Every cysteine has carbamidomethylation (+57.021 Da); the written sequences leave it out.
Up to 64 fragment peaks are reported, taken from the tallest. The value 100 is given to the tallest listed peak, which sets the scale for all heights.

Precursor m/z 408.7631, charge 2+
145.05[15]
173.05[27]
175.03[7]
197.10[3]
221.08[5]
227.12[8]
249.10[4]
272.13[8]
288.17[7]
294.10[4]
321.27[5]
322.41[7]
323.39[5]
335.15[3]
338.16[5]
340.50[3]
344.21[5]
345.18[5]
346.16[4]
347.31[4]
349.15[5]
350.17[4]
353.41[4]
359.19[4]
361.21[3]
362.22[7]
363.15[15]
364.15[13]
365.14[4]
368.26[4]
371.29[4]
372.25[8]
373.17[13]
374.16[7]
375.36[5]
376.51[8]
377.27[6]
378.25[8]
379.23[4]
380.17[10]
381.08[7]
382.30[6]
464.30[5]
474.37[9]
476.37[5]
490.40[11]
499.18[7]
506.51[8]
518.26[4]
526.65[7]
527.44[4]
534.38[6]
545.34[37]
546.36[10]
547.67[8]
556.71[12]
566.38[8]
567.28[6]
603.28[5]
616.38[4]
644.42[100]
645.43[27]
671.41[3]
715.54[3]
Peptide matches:
#1 TAVATILK: firm
Modifications: none; Molecular formula: C37H69N9O11; Cleavages seen: 5 of 7; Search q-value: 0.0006
What each peak is: y3 373.17, y4 474.37, y5 545.34, y6 644.42, y7 715.54, b2 173.05, b3 272.13, a2 145.05, y5 13C 546.36, y6 13C 645.43

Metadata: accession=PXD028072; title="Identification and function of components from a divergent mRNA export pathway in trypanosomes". Sample origin: Trypanosoma cruzi Dm28c. Recorded for this sample: strain: Dm28c; genotype: wild type. Proteins were proteolysed with trypsin. Instrument = LTQ Orbitrap XL ETD. Fragments were measured at unit resolution, so match them within 0.5 m/z.